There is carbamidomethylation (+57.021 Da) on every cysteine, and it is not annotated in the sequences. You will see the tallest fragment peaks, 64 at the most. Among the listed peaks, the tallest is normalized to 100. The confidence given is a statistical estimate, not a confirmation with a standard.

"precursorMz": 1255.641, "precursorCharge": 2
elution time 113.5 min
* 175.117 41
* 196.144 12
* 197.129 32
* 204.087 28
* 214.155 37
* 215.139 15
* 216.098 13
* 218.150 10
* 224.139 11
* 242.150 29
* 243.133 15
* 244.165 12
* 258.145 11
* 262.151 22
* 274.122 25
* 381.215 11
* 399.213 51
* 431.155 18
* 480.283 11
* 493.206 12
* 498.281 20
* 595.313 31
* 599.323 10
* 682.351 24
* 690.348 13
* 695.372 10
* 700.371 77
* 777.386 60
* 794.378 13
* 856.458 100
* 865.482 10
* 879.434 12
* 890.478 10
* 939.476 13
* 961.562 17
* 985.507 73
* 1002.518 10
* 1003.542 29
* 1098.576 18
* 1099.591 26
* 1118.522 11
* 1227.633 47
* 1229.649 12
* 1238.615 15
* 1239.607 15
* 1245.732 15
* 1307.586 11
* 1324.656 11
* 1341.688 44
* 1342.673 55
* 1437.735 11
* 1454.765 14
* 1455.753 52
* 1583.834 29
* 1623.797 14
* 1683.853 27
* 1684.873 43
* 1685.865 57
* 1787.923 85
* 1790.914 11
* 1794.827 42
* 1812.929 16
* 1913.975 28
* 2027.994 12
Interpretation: QIIENTQTQLNEIEGVTTVHSR
Confidence: 99%
Theoretical neutral mass: 2509.2772 Da | Intensity explained: 43% | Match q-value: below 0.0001 | Order not shown by the fragments: Q1-I2, I3-Q7, T8-Q9, G15-V16
Annotated peaks:
856.458 → y8
700.371 → y6
985.507 → y9
399.213 → y3
1227.633 → y11
1341.688 → y12
175.117 → y1
214.155 → a2
242.150 → b2
1683.853 → y15
682.351 → b6-NH3
262.151 → y2
498.281 → y4
1098.576 → y10
243.133 → internal IE
215.139 → internal IE-CO
1454.765 → y13
216.098 → internal NT
1437.735 → y13-NH3
258.145 → internal GVT
1324.656 → y12-NH3
224.139 → b2-H2O
599.323 → y5

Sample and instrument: The sample was sourced from Schistosoma mansoni. Conditions of this sample: material: male head; time: adult, 45 days after mouse infection; sex: male. Proteins were digested with trypsin.